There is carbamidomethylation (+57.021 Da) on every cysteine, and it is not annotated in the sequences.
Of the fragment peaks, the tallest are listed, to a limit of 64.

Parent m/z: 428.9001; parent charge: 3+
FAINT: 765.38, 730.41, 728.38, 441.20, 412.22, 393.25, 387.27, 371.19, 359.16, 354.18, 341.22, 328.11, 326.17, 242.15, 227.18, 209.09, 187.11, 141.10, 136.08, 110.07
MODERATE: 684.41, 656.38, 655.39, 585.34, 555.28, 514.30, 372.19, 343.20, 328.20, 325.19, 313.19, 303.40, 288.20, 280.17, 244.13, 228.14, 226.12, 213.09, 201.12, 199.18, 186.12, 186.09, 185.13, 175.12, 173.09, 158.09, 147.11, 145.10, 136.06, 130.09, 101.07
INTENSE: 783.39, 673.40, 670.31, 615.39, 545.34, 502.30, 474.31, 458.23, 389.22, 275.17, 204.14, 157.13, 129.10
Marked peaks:
mz,ion
147.11,y1
204.14,y2
275.17,y3
389.22,y4
502.30,y5
615.39,y6
730.41,y7
585.34,y11++
244.13,b2
343.20,b3
458.23,b4
555.28,b5
670.31,b6
783.39,b7
129.10,y1-H2O
130.09,y1-NH3
186.12,y2-H2O
187.11,y2-NH3
372.19,y4-NH3
226.12,b2-H2O
325.19,b3-H2O
326.17,b3-NH3
441.20,b4-NH3
765.38,b7-H2O
158.09,int. NA-CO
186.09,int. NA
199.18,int. LI-CO
213.09,int. DP
227.18,int. LI
228.14,int. IN
328.11,int. DPD
341.22,int. LIN
Leading candidate: DKVDPDLINAGK (confident, 99%)
Modifications: none
Elemental formula: C55H93N15O20
Calculated mass: 1283.6721 Da
Precursor error: +4.9 ppm

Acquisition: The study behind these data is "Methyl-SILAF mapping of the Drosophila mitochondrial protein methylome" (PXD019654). The sample was obtained from Drosophila melanogaster. Digestion: trypsin. Precursors were fragmented using HCD.